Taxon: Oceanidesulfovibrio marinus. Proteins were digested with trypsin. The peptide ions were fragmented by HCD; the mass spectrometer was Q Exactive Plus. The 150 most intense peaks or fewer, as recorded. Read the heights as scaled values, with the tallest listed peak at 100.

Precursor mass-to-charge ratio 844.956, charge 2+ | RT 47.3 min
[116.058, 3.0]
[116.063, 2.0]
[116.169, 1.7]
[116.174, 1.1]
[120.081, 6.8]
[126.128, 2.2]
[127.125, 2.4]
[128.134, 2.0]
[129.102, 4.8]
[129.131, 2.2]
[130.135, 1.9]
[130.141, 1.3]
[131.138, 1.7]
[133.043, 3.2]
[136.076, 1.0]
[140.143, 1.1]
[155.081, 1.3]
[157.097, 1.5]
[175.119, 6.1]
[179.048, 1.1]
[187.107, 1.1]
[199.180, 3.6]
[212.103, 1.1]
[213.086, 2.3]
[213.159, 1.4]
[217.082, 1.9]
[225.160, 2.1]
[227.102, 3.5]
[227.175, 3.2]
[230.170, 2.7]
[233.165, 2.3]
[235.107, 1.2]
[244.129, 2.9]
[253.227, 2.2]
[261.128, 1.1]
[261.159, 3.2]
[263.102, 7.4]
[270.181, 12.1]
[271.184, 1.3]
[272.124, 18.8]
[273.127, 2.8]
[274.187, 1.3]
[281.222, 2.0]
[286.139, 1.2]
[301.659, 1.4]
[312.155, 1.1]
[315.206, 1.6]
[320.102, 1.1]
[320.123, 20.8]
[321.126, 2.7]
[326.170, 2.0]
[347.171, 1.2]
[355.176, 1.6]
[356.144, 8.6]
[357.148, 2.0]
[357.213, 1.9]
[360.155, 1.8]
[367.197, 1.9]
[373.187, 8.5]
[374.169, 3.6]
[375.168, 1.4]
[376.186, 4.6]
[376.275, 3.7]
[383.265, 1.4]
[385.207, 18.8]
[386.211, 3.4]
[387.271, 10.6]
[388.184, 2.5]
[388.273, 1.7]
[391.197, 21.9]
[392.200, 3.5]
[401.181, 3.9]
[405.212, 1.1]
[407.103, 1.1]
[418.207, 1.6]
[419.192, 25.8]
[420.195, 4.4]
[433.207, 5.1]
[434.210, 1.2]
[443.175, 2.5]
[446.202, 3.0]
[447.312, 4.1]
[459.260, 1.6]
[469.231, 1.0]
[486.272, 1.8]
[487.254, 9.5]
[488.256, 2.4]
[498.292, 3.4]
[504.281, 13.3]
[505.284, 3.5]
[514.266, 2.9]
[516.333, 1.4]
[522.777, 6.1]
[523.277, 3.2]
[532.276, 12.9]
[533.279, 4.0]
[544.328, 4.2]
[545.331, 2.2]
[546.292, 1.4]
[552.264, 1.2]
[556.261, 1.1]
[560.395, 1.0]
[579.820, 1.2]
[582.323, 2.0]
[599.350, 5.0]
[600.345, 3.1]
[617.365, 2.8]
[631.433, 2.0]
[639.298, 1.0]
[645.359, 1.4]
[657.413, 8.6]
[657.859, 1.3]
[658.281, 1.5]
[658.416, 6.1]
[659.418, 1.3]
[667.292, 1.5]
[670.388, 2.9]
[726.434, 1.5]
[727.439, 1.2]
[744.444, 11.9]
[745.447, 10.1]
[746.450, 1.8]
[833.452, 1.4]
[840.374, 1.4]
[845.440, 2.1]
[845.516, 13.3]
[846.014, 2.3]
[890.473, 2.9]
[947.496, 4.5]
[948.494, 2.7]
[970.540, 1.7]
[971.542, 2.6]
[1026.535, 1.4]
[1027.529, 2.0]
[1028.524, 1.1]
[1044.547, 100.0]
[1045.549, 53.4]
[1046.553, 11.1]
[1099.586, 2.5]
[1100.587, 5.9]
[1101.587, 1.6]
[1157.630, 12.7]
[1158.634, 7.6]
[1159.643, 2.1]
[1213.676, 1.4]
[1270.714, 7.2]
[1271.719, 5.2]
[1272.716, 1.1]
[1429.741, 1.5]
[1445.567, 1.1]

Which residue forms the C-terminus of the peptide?
R, arginine.

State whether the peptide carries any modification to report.
No, there is none to report.

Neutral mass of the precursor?
The value is 1687.897 Da, the product of (m/z − 1.00728) and 2.

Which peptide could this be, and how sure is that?
FDGVIIPGGYAPDIVR
Conf.: almost certain

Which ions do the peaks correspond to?
immonium F (120.081), reporter (126.128), reporter (127.125), reporter (128.134), internal GV-CO (129.102), reporter (129.131), reporter (130.135), reporter (130.141), reporter (131.138), immonium Y (136.076), internal PG (155.081), internal GV (157.097), y_1 (175.119), internal II-CO (199.180), internal PGG (212.103), internal PD (213.086), internal VI (213.159), internal II (227.175), a_2 (235.107), b_2 (263.102), internal GVI (270.181), internal GVI isotope (271.184), internal DGV (272.124), internal DGV isotope (273.127), y_2 (274.187), b_3 (320.123), b_3 isotope (321.126), internal PDI (326.170), internal PGGY (375.168), internal GVII (383.265), internal DGVI (385.207), internal DGVI isotope (386.211), y_3 (387.271), y_3 isotope (388.273), a_4 (391.197), a_4 isotope (392.200), b_4-H2O (401.181), b_4 (419.192), b_4 isotope (420.195), internal PGGYA (446.202), a_5 (504.281), a_5 isotope (505.284), b_5-H2O (514.266), y_10++ (522.777), y_10++ isotope (523.277), b_5 (532.276), b_5 isotope (533.279), y_5-NH3 (582.323), y_5 (599.350), a_6 (617.365), b_6 (645.359), y_6 (670.388), y_7 (833.452), y_8 (890.473), y_9 (947.496), y_9 isotope (948.494), y_10-H2O (1026.535), y_10-NH3 (1027.529), y_10-NH3 isotope (1028.524), y_10 (1044.547), y_10 isotope (1045.549), y_10 2nd isotope (1046.553), y_11 (1157.630), y_11 isotope (1158.634), y_11 2nd isotope (1159.643), y_12 (1270.714), y_12 isotope (1271.719), y_12 2nd isotope (1272.716)

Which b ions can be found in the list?
b2, b3, b4, b5 and b6.

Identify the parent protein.
Protease (DQK91_14170, A0A6P1ZHW7), residues 69 to 84.

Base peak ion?
The m/z 1044.547 peak is y_10, meaning the last 10 residues (PGGYAPDIVR), charge 1+.